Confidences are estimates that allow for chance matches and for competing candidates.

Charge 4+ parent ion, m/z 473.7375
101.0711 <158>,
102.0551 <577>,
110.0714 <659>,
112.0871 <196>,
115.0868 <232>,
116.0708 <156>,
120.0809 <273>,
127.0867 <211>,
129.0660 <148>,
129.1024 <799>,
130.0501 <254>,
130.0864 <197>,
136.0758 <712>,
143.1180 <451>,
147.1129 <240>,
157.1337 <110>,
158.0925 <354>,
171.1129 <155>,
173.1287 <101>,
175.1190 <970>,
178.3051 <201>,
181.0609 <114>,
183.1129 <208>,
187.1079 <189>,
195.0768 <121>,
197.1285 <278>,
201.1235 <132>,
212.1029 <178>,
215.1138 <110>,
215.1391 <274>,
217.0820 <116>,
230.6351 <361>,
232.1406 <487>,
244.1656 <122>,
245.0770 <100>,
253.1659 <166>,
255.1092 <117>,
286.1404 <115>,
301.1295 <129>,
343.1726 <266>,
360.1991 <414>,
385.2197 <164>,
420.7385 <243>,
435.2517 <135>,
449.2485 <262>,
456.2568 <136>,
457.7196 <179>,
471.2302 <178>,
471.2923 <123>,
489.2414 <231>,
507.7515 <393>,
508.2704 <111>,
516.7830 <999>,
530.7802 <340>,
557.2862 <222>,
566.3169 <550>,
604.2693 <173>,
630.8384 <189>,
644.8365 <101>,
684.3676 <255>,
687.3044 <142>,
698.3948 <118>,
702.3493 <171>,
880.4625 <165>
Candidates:
  IRDAIDRGYVEDEQGR, probability 99%
Modifications: none; Elemental formula: C78H126N26O29; Monoisotopic mass: 1890.9184 Da; Precursor mass error: +1.3 ppm; Share of listed intensity explained: 42%; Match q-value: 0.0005; Stretches of unproven order: I1-D3, I5-D6, V10-E11
Identified fragments:
| m/z | ion |
|---|---|
| 101.07 | imm(Q) |
| 102.06 | imm(E) |
| 112.09 | imm(R-NH3) |
| 127.09 | b2-NH3++ |
| 136.08 | imm(Y) |
| 158.09 | y1-NH3+ |
| 175.12 | y1+ |
| 215.11 | y2-NH3+ |
| 232.14 | y2+ |
| 253.17 | b2-NH3+ |
| 343.17 | y3-NH3+ |
| 360.20 | y3+ |
| 385.22 | b3+ |
| 420.74 | b7++ |
| 449.25 | b8++ |
| 456.26 | b4+ |
| 471.23 | y4-H2O+ |
| 489.24 | y4+ |
| 530.78 | b9++ |
| 604.27 | y5+ |
| 644.84 | b11++ |
| 684.37 | b6+ |
| 702.35 | b12++ |
| 880.46 | b8-NH3+ |

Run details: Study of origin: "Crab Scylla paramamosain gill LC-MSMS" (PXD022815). Species: Scylla paramamosain. Proteins were digested with trypsin. Instrument and fragmentation method: Orbitrap Fusion Lumos, HCD.